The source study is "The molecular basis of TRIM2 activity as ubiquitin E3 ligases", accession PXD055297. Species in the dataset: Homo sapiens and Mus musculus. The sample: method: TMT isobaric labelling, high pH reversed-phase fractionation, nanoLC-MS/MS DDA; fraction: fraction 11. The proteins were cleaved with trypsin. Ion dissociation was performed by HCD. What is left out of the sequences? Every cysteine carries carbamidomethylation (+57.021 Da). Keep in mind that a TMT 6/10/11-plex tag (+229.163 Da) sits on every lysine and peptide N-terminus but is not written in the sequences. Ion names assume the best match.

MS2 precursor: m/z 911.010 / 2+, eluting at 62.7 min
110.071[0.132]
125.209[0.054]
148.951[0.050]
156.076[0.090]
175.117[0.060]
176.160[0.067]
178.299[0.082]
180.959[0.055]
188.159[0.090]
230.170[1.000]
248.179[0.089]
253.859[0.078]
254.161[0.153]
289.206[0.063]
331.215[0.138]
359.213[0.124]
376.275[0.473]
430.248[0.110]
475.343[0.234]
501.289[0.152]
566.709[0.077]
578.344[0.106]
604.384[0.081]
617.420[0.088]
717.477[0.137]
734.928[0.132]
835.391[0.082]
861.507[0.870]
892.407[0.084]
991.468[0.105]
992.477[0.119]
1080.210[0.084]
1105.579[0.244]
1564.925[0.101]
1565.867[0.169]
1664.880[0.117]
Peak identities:
230.17 cleaved tag
331.22 a1
359.21 b1
376.28 y1
430.25 b2
475.34 y2
501.29 b3
604.38 y3
717.48 y4
835.39 b6
892.41 b7
991.47 b8
992.48 b8 13C
Shortlist:
#1 EAACSSGVLLEVK: near certain, 99%
Chemical formula: C73[13C]8H139N17[15N]2O25S
Intensity explained: 48%
Backbone bonds with an ion: 10 of 12
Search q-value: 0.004
Neutral mass: 1820.005 Da